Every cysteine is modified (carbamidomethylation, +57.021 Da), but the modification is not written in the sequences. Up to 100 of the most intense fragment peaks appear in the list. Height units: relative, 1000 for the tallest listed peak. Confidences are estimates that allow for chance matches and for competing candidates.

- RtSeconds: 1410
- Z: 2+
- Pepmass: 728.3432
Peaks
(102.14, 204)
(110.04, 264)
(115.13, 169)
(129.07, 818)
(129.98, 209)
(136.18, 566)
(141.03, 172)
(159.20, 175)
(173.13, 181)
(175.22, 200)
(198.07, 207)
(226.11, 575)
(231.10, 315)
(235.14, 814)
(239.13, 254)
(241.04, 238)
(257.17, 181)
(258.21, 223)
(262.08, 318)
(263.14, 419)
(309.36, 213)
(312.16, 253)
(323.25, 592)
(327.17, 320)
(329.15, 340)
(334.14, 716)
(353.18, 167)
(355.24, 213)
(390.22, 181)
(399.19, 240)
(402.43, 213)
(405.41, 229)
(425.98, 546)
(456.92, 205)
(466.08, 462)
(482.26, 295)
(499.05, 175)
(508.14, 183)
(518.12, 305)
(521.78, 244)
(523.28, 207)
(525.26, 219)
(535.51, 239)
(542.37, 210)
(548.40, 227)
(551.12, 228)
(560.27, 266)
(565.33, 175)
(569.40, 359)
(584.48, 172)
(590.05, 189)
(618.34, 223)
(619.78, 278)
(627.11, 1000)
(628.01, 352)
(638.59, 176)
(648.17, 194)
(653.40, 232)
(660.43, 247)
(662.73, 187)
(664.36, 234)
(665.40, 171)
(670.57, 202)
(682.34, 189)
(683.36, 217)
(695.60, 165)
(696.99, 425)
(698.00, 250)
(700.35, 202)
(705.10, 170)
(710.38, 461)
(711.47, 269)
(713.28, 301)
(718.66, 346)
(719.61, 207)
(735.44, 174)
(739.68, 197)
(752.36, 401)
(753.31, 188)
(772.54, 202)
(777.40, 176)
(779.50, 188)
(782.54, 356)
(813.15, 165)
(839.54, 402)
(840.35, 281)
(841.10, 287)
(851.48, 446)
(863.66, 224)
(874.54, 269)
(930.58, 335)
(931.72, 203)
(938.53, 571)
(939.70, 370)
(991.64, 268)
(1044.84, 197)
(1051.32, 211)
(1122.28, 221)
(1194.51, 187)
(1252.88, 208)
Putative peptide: YVAAINNDEATM[+15.9949]K - 98%
Theoretical neutral mass: 1454.6711 Da
Precursor mass error: +0.5 ppm
Intensity explained: 20%
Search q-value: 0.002
Protein: Phosphodiesterase (TGME49_280410, A0A125YZR8)
Location: 374-386
Order taken from the database: Y1-V2, D8-E9, A10-K13
Annotation: 129.07 [y1-H2O], 235.14 [a2], 263.14 [b2], 334.14 [b3], 405.41 [b4], 466.08 [y4], 518.12 [b5], 710.38 [y6], 711.47 [y6 isotope], 938.53 [y8], 939.70 [y8 isotope], 1051.32 [y9]

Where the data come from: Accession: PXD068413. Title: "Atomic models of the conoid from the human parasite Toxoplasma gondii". Sample: Toxoplasma gondii. The peptides result from digestion with trypsin. Data were collected on Orbitrap Eclipse. MS2 resolution: low (0.5 m/z tolerance).